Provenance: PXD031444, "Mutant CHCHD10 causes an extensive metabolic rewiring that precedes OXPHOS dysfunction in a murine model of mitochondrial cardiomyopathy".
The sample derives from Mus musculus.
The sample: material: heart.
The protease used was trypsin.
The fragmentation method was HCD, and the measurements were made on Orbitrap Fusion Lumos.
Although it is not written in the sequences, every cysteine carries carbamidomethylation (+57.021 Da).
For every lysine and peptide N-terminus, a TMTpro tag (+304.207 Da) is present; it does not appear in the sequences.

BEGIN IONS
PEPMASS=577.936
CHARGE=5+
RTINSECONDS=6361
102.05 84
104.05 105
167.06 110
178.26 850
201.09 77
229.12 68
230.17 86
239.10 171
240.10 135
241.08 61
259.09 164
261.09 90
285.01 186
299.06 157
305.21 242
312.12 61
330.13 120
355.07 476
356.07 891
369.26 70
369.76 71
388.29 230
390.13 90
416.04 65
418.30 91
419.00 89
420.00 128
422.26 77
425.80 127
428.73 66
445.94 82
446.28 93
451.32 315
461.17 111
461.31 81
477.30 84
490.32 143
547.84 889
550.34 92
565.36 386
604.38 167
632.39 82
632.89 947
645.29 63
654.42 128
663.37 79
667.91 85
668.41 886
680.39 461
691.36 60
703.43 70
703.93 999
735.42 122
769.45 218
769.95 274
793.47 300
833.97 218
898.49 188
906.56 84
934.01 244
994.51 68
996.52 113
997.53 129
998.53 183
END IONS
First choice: KIEDLGAAMEEALILDNK
Probability correct: 99%
Formula: C109[13C]21H220N24[15N]6O39S
Calculated monoisotopic mass: 2884.6401 Da
Intensity explained: 60%
Bonds covered: 17 of 17
Taxon: Mus musculus
Order not shown by the fragments: none
Fragment ions: 703.93: b8++ | 632.89: b6++ | 547.84: b4++ | 668.41: b7++ | 680.39: y3 | 565.36: y2 | 451.32: y1 | 793.47: y4 | 769.95: b9++ 13C | 934.01: b12++ | 305.21: intact tag | 833.97: b10++ | 769.45: b9++ | 898.49: b11++ | 604.38: b5++ | 259.09: internal EE | 490.32: b3++ | 425.80: b2++ | 330.13: internal EEA | 461.17: internal AMEE | 104.05: M immonium | 390.13: internal MEE | 261.09: internal ME | 102.05: E immonium | 906.56: y5 | 663.37: y3-NH3 | 201.09: internal EA | 369.26: b1++ | 229.12: internal DL | 312.12: internal EEA-H2O | 241.08: internal EE-H2O